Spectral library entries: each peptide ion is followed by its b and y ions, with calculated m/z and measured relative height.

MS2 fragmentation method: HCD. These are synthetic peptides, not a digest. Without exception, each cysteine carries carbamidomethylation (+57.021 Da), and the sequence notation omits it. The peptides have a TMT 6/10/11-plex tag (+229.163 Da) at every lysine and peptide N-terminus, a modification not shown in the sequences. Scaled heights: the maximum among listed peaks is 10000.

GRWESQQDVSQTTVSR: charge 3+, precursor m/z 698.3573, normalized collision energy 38
175.12/2100 <y1>
262.15/500 <y2>
361.22/500 <y3>
379.71/1200 <b4++>
462.27/600 <y4>
487.26/700 <b6++>
551.29/1400 <b7++>
563.31/1500 <y5>
608.80/10000 <b8++>
658.33/1600 <b9++>
691.37/1400 <y6>
701.85/1600 <b10++>
765.88/1500 <b11++>
778.41/3201 <y7>
816.40/400 <b12++>
845.45/500 <b5>
866.93/400 <b13++>
877.47/3000 <y8>
916.46/400 <b14++>
992.50/1400 <y9>
1120.56/600 <y10>

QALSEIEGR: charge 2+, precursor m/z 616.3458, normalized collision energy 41
175.12/4500 <y1>
232.14/10000 <y2>
358.23/5498 <b1>
361.18/1000 <y3>
429.27/5298 <b2>
474.27/3000 <y4>
542.35/3601 <b3>
603.31/800 <y5>
629.38/3501 <b4>
690.34/1700 <y6>
758.42/8198 <b5>
803.43/1400 <y7>
871.51/1600 <b6>
874.46/3201 <y8>
1000.55/1000 <b7>

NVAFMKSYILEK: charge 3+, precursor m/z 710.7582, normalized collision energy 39
344.21/9902 <b1>
376.28/10000 <y1>
443.28/6699 <b2>
505.32/5498 <y2>
514.32/6699 <b3>
575.35/4099 <b6++>
618.40/8901 <y3>
618.86/4099 <b7++>
661.39/3899 <b4>
669.92/2300 <y7++>
700.39/8301 <b8++>
731.49/4099 <y4>
735.44/2200 <y8++>
756.94/5400 <b9++>
792.43/1899 <b5>
808.98/2200 <y9++>
813.48/2400 <b10++>
844.50/3401 <y10++>
878.00/2100 <b11++>
894.03/1500 <y11++>
894.55/3799 <y5>
981.58/3799 <y6>

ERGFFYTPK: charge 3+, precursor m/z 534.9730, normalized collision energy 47
237.17/2000 <y2++>
258.16/1600 <b2++>
286.67/1100 <b3++>
359.21/1600 <b1>
360.21/1100 <b4++>
376.28/8301 <y1>
433.74/1000 <b5++>
473.33/10000 <y2>
515.27/600 <b6++>
565.80/100 <b7++>
572.34/300 <b3>
574.38/800 <y3>
719.40/800 <b4>
737.44/400 <y4>
866.47/900 <b5>
1029.54/400 <b6>

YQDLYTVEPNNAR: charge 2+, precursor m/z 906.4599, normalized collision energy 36
175.12/2800 <y1>
246.16/700 <y2>
360.20/700 <y3>
393.23/3401 <b1>
474.24/200 <y4>
521.29/1899 <b2>
571.29/10000 <y5>
636.32/10000 <b3>
700.34/1100 <y6>
749.40/3601 <b4>
799.41/900 <y7>
900.45/1700 <y8>
912.47/2800 <b5>
1013.51/2300 <b6>
1063.52/1899 <y9>
1112.58/1200 <b7>
1176.60/4299 <y10>
1241.63/2100 <b8>
1291.63/1300 <y11>
1419.69/1300 <y12>
1452.72/100 <b10>
1637.80/600 <b12>

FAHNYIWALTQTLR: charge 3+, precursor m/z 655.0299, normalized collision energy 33
175.12/400 <y1>
288.20/100 <y2>
293.17/1801 <b3++>
350.19/10000 <b4++>
377.24/100 <b1>
389.25/200 <y3>
431.72/6899 <b5++>
448.28/800 <b2>
488.27/1300 <b6++>
517.31/400 <y4>
581.31/400 <b7++>
585.33/1200 <b3>
616.82/1200 <b8++>
618.36/1300 <y5>
699.38/600 <b4>
731.44/1600 <y6>
802.48/2300 <y7>
862.44/500 <b5>
975.52/400 <b6>
988.56/4099 <y8>
1101.64/800 <y9>
1264.70/200 <y10>

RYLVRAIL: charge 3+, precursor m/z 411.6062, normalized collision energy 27
132.10/10000 <y1>
193.64/5332 <b1++>
245.19/1333 <y2>
275.17/1333 <b2++>
286.20/2000 <y5++>
331.71/1333 <b3++>
381.25/2000 <b4++>
459.30/1333 <b5++>
494.82/2666 <b6++>
551.36/667 <b7++>
571.39/5332 <y5>
684.48/2000 <y6>
847.54/2000 <y7>

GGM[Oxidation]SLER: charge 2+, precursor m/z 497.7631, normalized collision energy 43
175.12/10000 <y1>
287.19/500 <b1>
304.16/500 <y2>
344.21/1100 <b2>
417.25/2900 <y3>
491.25/500 <b3>
504.28/2000 <y4>
578.28/1400 <b4>
691.36/300 <b5>
820.41/200 <b6>

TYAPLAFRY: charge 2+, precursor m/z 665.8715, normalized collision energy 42
182.08/200 <y1>
331.22/2500 <b1>
338.18/400 <y2>
485.25/300 <y3>
494.28/3601 <b2>
556.29/400 <y4>
565.32/10000 <b3>
575.33/300 <b8++>
662.37/900 <b4>
669.37/200 <y5>
766.42/1500 <y6>
775.46/2800 <b5>
837.46/1899 <y7>
846.49/1500 <b6>
993.56/400 <b7>
1000.53/900 <y8>